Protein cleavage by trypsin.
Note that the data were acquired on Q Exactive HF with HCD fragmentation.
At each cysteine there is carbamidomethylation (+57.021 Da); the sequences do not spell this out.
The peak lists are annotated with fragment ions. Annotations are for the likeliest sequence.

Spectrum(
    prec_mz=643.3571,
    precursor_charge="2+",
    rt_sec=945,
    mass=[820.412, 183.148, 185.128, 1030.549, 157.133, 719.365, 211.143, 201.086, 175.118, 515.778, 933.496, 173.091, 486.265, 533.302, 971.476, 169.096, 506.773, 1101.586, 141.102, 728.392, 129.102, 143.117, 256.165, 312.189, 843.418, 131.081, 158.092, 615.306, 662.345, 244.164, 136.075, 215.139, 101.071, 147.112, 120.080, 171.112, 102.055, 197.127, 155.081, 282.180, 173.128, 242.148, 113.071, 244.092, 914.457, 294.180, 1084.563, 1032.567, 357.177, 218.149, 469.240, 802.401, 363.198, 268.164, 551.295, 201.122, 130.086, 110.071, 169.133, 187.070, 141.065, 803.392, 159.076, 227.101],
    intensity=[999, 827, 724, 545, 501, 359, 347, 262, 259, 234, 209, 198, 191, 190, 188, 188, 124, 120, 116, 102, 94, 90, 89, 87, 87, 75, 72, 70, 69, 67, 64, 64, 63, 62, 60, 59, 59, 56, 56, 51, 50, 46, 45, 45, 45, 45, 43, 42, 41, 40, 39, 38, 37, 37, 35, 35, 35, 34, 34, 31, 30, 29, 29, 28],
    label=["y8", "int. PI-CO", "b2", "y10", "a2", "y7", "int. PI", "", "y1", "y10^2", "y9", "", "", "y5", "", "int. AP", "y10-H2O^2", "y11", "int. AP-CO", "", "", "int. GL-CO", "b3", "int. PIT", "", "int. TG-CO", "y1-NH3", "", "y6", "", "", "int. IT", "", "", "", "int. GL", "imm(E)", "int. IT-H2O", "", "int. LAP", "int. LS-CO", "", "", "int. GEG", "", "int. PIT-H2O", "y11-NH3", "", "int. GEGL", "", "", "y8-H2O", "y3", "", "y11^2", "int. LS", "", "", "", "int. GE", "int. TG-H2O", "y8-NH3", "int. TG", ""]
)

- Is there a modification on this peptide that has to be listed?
  The answer is no.

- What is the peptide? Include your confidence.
  1) ALAPITGEGLSTR (prob. 99%)

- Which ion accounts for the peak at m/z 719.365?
  Peak at m/z 719.365, assigned y7: the last 7 residues (GEGLSTR), charge 1+.

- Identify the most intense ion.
  m/z 820.412 corresponds to y8, i.e. the last 8 residues (TGEGLSTR), charge 1+.